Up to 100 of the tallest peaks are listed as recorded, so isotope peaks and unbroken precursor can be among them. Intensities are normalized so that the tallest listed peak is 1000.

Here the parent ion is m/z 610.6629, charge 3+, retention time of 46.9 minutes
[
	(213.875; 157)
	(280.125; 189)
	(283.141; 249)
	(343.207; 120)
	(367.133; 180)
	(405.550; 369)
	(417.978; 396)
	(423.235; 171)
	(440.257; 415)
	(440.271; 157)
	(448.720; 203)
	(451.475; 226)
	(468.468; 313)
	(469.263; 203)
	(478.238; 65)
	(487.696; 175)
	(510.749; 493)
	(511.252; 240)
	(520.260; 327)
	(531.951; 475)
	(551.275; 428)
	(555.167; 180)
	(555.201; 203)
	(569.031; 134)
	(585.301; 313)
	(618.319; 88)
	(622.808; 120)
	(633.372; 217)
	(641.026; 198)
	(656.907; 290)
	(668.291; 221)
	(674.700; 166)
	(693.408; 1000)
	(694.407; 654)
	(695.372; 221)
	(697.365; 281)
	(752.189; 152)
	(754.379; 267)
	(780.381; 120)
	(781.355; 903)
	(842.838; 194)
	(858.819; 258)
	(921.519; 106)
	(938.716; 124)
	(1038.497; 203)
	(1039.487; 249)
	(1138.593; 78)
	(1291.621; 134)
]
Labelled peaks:
* 343.21 = y3
* 367.13 = b4
* 423.24 = y4-NH3
* 440.26 = y4
* 510.75 = b11-H2O²⁺
* 511.25 = b11-H2O²⁺ 13C
* 555.20 = b6
* 668.29 = b7
* 693.41 = y7
* 694.41 = y7 13C
* 781.36 = b8
* 1038.50 = b11
* 1291.62 = b14
Top hit: HN[Deamidated]GGMGLLLSGVPGVPPAR
Confidence: 95%
Modifications: deamidation on N2; Calculated monoisotopic mass: 1828.9618 Da; Error: +2.8 ppm; Explained intensity: 39%; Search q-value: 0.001; Source protein: Alanine dehydrogenase (CCNA_03689, A0A0H3CC84); Residues: 152-170

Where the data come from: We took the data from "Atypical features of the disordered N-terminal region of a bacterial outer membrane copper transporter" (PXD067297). The sample material stems from Caulobacter vibrioides NA1000. Experimental condition: strain: NA1000; medium: PYE. Protease: trypsin. Recorded on timsTOF Pro.